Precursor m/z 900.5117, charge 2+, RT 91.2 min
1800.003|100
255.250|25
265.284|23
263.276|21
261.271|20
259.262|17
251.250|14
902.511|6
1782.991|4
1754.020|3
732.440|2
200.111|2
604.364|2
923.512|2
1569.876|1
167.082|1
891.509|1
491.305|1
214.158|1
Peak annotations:
y5+	923.512
p-H2O++	891.509
Suggested sequence: (tmtpro)-MTVQLETQNK(tmtpro) (confidence 0.60)

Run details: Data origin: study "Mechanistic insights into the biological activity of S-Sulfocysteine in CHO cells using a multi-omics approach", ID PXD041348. The sample comes from Cricetulus griseus. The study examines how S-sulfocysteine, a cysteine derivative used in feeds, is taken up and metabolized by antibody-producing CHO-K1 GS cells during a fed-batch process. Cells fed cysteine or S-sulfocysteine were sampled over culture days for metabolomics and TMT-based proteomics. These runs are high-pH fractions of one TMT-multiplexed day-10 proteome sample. Conditions of this sample: run type: fraction series; strain: CHO-K1 GS; material: cells; extract: tryptic peptides, high pH reversed-phase fraction; fraction: fraction 3. Proteins were subjected to digestion with trypsin. Spectrometer: timsTOF Pro.